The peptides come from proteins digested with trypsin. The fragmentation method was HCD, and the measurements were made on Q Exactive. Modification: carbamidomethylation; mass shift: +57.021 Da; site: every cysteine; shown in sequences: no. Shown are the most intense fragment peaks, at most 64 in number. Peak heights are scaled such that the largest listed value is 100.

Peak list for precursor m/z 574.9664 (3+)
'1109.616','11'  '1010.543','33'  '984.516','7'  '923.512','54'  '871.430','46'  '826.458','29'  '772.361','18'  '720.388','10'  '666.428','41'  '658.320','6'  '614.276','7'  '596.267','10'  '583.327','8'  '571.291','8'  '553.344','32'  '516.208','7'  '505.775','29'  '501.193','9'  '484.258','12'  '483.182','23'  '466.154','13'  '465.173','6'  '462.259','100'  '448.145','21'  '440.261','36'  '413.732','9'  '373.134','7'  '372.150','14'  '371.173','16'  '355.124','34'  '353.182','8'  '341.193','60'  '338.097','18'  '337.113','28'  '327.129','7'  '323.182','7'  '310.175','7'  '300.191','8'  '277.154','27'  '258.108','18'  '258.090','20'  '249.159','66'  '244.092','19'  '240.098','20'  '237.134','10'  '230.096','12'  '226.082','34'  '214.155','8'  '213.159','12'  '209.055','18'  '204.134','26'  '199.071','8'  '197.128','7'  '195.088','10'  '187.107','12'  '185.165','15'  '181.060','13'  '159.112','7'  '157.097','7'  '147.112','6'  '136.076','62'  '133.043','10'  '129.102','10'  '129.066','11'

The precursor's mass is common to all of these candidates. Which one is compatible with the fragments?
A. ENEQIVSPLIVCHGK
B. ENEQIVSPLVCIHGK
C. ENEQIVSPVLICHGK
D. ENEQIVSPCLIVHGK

Candidate D: ENEQIVSPCLIVHGK. For the b and y ions, the match counts are 14 for A, 14 for B, 14 for C and 17 for D.

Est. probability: 99%
Ion assignments:
- y1+, 147.112
- y2+, 204.134
- y3+, 341.193
- y4+, 440.261
- y5+, 553.344
- y6+, 666.428
- y7+, 826.458
- y7++, 413.732
- y8+, 923.512
- y8++, 462.259
- y9+, 1010.543
- y9++, 505.775
- y10+, 1109.616
- b2+, 244.092
- b3+, 373.134
- b4+, 501.193
- b5+, 614.276
- y1-H2O+, 129.102
- y2-NH3+, 187.107
- y3-H2O+, 323.182
- b2-H2O+, 226.082
- b3-H2O+, 355.124
- b4-H2O+, 483.182
- b5-H2O+, 596.267
- internal-IV-CO, 185.165
- internal-HG, 195.088
- internal-IV, 213.159
- internal-PC-CO, 230.096
- internal-VH, 237.134
- internal-EQ-H2O, 240.098
- internal-PC, 258.090
- internal-EQ, 258.108
- internal-IVS, 300.191
- internal-PCL, 371.173
- internal-NEQ, 372.150
- internal-PCLI, 484.258
- internal-PCLIV, 583.327
- internal-PCLIVH, 720.388
- Imm-C(cam), 133.043
Likely also present: YLVNNSFYK, charge 2, m/z 574.29; its peaks: b2+ 277.154, y2+ 310.175, y5+ 658.320, y6+ 772.361, y7+ 871.430, y8+ 984.516